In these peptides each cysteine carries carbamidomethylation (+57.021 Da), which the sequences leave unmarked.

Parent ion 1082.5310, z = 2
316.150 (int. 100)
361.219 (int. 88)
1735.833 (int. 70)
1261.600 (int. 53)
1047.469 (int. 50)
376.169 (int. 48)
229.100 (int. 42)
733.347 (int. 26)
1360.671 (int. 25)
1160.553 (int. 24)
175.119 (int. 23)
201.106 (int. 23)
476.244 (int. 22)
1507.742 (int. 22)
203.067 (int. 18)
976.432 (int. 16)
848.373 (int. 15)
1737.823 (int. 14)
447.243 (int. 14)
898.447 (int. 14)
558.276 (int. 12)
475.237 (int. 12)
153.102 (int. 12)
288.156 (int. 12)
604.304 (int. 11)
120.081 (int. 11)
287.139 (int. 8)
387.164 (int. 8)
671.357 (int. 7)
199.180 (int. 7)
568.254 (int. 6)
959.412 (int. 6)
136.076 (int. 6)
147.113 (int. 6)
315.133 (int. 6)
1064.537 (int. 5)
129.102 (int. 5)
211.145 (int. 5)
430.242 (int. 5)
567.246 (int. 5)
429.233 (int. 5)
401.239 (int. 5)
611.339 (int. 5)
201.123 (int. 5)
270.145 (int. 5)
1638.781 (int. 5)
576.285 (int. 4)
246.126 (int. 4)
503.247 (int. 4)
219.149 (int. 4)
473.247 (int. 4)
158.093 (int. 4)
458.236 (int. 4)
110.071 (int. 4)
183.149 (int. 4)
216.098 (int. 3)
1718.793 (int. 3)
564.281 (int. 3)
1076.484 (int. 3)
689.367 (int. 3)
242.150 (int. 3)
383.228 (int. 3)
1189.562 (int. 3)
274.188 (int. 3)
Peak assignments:
y1 +R: 175.119
y2 +V: 274.188
y3 +S: 361.219
y4 +D: 476.244
y5 +Q: 604.304
y6 +E: 733.347
y7 +D: 848.373
y8 +Q: 976.432
y9 +A: 1047.469
y10 +L: 1160.553
y11 +T: 1261.600
y12 +V: 1360.671
y13 +F: 1507.742
y14 +M: 1638.781
y15 +P: 1735.833
b2 +SD: 203.067
b3 +L: 316.150
b4 +I: 429.233
y1-NH3: 158.093
y4-H2O: 458.236
y8-NH3: 959.412
y15-NH3: 1718.793
a3: 288.156
a4: 401.239
int(IP-CO): 183.149
int(PM-CO): 201.106
int(VT): 201.123
int(IP): 211.145
int(PM): 229.100
int(AQD): 315.133
int(PMF): 376.169
int(PMFV): 475.237
int(PMFVT): 576.285
int(PMFVTL): 689.367
immonium F: 120.081
Assignment: SDLIPMFVTLAQDEQDSVR
Certainty: 0.99
Not ruled out: n/a
Elemental formula: C93H150N24O33S | Mass error: -2.0 ppm | Matched intensity: 81% | Bond coverage: 17 of 18 | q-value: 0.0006 | Neutral mass: 2163.047 Da | Residues whose order the peaks leave open: S1-D2

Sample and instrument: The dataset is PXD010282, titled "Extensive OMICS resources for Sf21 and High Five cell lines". The study's record names Spodoptera frugiperda and Trichoplusia ni. Sample details: strain: Sf21; material: cells; extract: tryptic peptides, high pH reversed-phase prefractionated; method: MaxQuant Andromeda peak list, HCD FTMS. Protease: trypsin. The software merged each recognised isotope cluster into one peak at charge 1.